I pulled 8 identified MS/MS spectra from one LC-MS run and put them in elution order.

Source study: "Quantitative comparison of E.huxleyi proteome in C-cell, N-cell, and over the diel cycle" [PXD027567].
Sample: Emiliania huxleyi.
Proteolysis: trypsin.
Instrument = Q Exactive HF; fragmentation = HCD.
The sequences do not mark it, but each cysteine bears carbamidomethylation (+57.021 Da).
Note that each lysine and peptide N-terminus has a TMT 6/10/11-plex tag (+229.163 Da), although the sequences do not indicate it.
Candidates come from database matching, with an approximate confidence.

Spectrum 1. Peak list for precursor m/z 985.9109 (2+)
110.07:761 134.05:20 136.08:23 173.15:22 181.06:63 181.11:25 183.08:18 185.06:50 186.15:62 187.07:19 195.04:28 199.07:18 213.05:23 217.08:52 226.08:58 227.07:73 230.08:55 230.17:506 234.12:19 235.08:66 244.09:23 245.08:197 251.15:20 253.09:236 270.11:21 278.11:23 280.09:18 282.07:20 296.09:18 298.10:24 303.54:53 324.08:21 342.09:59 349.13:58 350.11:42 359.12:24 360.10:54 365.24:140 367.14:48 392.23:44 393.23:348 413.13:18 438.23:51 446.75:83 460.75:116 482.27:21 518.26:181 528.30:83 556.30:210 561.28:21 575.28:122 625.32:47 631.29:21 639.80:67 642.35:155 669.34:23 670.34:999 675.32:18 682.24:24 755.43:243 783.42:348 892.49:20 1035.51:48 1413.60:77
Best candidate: YYNIHDNEADEDED
Probability: 0.99
Molecular formula: C80[13C]4H116N19[15N]O35 | Monoisotopic mass: 1969.8016 Da | Explained intensity: 76% | From protein: Large ribosomal subunit protein eL22 (EMIHUDRAFT_416466, R1DP62) | Order not fixed by the main ion series: H5-D6, D10-E13
Ion assignments: 110.07 [Imm-H], 134.05 [y1], 136.08 [Imm-Y], 187.07 [int(AD)], 226.08 [int(NE-H2O)], 230.08 [int(DN)], 230.17 [whole tag], 244.09 [int(NE)], 245.08 [y2-H2O], 251.15 [int(IH)], 253.09 [int(HD)], 278.11 [int(YN)], 359.12 [int(DNE)], 360.10 [y3-H2O], 365.24 [a1], 367.14 [int(HDN)], 393.23 [b1], 528.30 [a2], 556.30 [b2], 575.28 [b7^2], 631.29 [b8-NH3^2], 639.80 [b8^2], 642.35 [a3], 670.34 [b3], 675.32 [b9^2], 755.43 [a4], 783.42 [b4], 1035.51 [b6]

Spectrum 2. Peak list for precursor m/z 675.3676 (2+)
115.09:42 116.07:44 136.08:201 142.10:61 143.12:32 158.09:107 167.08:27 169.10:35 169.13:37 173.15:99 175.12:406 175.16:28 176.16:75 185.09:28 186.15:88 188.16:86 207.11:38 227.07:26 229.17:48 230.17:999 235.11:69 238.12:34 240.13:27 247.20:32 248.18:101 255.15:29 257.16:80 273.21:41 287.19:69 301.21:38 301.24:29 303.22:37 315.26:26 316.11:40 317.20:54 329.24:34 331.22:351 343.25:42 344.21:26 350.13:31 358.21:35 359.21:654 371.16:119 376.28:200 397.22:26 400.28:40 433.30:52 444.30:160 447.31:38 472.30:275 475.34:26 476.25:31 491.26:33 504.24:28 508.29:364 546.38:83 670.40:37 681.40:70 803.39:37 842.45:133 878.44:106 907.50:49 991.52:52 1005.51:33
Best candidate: EIPSADYAVR
Probability: 0.99
Molecular formula: C57[13C]4H97N14[15N]O19 | Monoisotopic mass: 1348.7190 Da | Explained intensity: 67% | Order not fixed by the main ion series: P3-D6, A8-V9
Ion assignments: 136.08 [Imm-Y], 158.09 [y1-NH3], 167.08 [int(PS-H2O)], 175.12 [y1], 185.09 [int(PS)], 207.11 [int(YA-CO)], 230.17 [whole tag], 235.11 [int(YA)], 257.16 [y2-NH3], 331.22 [a1], 350.13 [int(ADY)], 359.21 [b1], 371.16 [int(PSAD)], 444.30 [a2], 472.30 [b2], 491.26 [y4-NH3], 508.29 [y4], 842.45 [b6], 878.44 [y8], 991.52 [y9], 1005.51 [b7]

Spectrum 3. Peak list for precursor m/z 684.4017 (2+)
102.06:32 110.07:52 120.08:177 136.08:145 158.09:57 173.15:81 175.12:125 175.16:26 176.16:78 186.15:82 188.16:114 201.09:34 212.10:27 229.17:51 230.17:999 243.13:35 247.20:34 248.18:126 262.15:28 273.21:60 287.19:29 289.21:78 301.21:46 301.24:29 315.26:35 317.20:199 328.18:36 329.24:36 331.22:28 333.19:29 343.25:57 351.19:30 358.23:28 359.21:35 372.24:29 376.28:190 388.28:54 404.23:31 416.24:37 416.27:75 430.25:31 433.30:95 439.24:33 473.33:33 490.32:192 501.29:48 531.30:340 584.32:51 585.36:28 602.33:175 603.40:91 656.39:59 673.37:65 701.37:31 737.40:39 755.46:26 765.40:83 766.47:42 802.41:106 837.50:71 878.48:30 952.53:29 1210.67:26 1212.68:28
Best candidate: SVDAYLGGK
Probability: 0.99
Molecular formula: C56[13C]8H104N12[15N]2O18 | Monoisotopic mass: 1366.7862 Da | Explained intensity: 57% | Order not fixed by the main ion series: none
Ion assignments: 136.08 [Imm-Y], 230.17 [whole tag], 289.21 [a1], 317.20 [b1], 376.28 [y1], 388.28 [a2], 416.27 [b2], 433.30 [y2], 490.32 [y3], 531.30 [b3], 584.32 [b4-H2O], 602.33 [b4], 603.40 [y4], 737.40 [a5], 765.40 [b5], 766.47 [y5], 837.50 [y6], 878.48 [b6], 952.53 [y7]

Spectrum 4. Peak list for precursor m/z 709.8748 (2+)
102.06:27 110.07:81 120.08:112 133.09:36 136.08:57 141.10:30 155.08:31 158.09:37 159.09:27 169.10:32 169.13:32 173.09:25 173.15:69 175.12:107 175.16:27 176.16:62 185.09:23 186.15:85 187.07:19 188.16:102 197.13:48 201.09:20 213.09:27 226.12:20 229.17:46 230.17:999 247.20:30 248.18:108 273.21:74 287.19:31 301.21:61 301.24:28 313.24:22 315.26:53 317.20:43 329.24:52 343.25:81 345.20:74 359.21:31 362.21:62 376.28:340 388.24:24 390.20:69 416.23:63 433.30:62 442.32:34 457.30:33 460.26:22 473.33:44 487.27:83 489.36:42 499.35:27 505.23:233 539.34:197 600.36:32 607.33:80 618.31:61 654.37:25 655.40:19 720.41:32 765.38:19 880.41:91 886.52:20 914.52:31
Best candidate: CDLFDYK
Probability: 0.99
Molecular formula: C59[13C]8H101N11[15N]2O18S | Monoisotopic mass: 1417.7317 Da | Explained intensity: 50% | From protein: Cytochrome c oxidase subunit VIa (EMIHUDRAFT_211632, R1DG77) | Order not fixed by the main ion series: none
Ion assignments: 120.08 [Imm-F], 136.08 [Imm-Y], 230.17 [whole tag], 362.21 [a1], 376.28 [y1], 390.20 [b1], 505.23 [b2], 539.34 [y2], 618.31 [b3], 654.37 [y3], 765.38 [b4], 880.41 [b5], 914.52 [y5]

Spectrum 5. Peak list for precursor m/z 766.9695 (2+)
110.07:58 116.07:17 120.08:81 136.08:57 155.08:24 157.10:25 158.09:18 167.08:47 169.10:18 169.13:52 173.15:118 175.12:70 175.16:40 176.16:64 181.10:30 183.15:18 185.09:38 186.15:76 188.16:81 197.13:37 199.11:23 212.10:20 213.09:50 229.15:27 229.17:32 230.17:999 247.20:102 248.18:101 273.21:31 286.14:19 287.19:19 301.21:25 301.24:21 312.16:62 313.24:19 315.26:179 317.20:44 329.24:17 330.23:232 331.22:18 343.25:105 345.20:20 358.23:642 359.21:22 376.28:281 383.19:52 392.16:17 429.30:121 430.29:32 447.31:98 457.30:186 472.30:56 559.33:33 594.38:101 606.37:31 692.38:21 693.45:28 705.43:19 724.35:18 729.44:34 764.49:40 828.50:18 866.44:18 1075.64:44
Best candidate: LESLGVVTEK
Probability: 0.90
Molecular formula: C63[13C]8H123N13[15N]2O21 | Monoisotopic mass: 1531.9227 Da | Explained intensity: 35% | Order not fixed by the main ion series: L4-G5, T8-E9
Ion assignments: 230.17 [whole tag], 315.26 [a1], 343.25 [b1], 376.28 [y1], 472.30 [b2], 559.33 [b3], 606.37 [y3], 705.43 [y4], 729.44 [b5], 828.50 [b6]
Probable second peptide in the scan: QVPVDAVFAK (2+), giving 447.31 [y2], 457.30 [b2], 594.38 [y3], 693.45 [y4], 764.49 [y5], 1075.64 [y8]

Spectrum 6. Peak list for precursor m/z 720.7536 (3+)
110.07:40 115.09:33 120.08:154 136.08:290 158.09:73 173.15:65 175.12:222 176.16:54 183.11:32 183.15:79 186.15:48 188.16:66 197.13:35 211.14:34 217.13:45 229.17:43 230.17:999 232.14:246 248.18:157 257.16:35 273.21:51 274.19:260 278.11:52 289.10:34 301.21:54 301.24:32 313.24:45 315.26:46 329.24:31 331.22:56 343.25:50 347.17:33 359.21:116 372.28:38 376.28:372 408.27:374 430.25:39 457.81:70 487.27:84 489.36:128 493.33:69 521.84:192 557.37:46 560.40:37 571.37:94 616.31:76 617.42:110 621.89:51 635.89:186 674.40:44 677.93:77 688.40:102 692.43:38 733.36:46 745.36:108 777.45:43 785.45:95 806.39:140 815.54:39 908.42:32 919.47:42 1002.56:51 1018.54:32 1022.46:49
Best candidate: EQFGDLVKPIATEVR
Probability: 0.99
Molecular formula: C92[13C]8H164N22[15N]2O28 | Monoisotopic mass: 2159.2356 Da | Explained intensity: 38% | Order not fixed by the main ion series: F3-D5, I10-E13
Ion assignments: 120.08 [Imm-F], 158.09 [y1-NH3], 175.12 [y1], 230.17 [whole tag], 257.16 [y2-NH3], 274.19 [y2], 331.22 [a1], 359.21 [b1], 487.27 [b2], 677.93 [y10^2], 688.40 [y6], 785.45 [y7], 806.39 [b5], 919.47 [b6], 1018.54 [b7]
Probable second peptide in the scan: IKDVAGVELCGALK (3+), giving 376.28 [y1], 489.36 [y2], 560.40 [y3], 617.42 [y4], 777.45 [y5], 815.54 [b3]

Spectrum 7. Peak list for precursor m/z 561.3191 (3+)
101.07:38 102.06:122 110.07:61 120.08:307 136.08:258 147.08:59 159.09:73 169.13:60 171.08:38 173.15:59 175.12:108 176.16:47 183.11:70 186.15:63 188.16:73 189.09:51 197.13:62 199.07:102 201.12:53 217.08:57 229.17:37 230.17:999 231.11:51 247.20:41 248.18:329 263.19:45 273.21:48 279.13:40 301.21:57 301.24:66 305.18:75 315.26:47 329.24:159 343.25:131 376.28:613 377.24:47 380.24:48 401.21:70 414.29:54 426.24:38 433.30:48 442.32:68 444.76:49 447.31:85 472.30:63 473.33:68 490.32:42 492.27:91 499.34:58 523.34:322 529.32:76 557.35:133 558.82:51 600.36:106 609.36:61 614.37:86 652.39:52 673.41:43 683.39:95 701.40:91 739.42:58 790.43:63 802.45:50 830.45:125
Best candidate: VLDGSELSEFK
Probability: 0.99
Molecular formula: C70[13C]8H126N14[15N]2O24 | Monoisotopic mass: 1680.9340 Da | Explained intensity: 50% | Order not fixed by the main ion series: none
Ion assignments: 102.06 [Imm-E], 120.08 [Imm-F], 230.17 [whole tag], 301.24 [a1], 329.24 [b1], 376.28 [y1], 442.32 [b2], 523.34 [y2], 557.35 [b3], 614.37 [b4], 652.39 [y3], 673.41 [a5], 683.39 [b5-H2O], 701.40 [b5], 739.42 [y4], 802.45 [a6], 830.45 [b6]

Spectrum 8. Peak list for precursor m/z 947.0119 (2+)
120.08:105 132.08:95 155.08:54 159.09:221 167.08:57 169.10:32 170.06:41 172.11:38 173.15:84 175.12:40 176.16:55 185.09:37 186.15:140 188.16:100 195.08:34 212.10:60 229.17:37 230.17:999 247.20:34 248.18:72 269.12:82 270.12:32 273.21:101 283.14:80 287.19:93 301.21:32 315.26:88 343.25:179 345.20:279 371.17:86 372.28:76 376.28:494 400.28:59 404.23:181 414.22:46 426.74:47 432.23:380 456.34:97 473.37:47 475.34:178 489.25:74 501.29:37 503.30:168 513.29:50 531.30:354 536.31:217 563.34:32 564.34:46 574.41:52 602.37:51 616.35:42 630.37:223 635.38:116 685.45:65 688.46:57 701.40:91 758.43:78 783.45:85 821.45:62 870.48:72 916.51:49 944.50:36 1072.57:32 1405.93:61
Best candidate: DSVVAGWQWVCK
Probability: 0.99
Molecular formula: C81[13C]8H135N19[15N]2O22S | Monoisotopic mass: 1892.0020 Da | Explained intensity: 58% | Order not fixed by the main ion series: none
Ion assignments: 159.09 [Imm-W], 230.17 [whole tag], 345.20 [b1], 376.28 [y1], 404.23 [a2], 414.22 [b2-H2O], 432.23 [b2], 503.30 [a3], 513.29 [b3-H2O], 531.30 [b3], 536.31 [y2], 602.37 [a4], 630.37 [b4], 635.38 [y3], 701.40 [b5], 758.43 [b6], 821.45 [y4], 916.51 [a7], 944.50 [b7], 1072.57 [b8]